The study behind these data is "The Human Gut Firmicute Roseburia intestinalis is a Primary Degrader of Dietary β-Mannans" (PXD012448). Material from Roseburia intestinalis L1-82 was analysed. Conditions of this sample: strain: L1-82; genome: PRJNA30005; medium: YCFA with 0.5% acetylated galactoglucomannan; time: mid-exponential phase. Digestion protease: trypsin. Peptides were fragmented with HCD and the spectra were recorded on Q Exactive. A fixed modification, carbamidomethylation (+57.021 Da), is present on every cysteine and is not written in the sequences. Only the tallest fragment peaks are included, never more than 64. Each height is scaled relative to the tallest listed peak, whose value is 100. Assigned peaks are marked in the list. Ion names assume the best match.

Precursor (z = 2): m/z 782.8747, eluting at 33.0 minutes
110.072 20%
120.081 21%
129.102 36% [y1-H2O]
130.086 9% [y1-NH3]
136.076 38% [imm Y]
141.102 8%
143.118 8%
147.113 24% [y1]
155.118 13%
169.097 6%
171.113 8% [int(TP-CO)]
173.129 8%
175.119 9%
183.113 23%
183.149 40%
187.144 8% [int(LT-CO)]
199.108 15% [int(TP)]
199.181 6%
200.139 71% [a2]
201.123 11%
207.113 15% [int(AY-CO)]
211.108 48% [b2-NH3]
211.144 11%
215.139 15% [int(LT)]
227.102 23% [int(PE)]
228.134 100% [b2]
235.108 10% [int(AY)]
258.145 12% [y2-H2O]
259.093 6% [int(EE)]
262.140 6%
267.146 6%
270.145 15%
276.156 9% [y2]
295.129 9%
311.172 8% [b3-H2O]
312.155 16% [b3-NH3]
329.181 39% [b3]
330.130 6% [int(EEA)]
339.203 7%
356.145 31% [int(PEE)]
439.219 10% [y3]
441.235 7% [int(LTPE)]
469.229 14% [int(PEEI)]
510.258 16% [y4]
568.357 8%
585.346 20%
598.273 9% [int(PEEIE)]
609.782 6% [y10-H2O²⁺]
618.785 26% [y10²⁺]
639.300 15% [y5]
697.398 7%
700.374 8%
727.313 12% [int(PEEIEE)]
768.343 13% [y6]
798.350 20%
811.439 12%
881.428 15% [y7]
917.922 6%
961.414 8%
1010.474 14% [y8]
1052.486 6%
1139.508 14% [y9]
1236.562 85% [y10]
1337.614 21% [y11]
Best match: NLTPEEIEEAYEK (99%)
Formula: C68H105N15O27; Error: +2.8 ppm; Matched intensity: 72%; Cleavages seen: 11 of 12; Source protein: L-ribulose-5-phosphate 4-epimerase (ulaF, C7GDL6); Position in protein: 130-142; Protein's organism: Roseburia intestinalis; Residues whose order the peaks leave open: N1-L2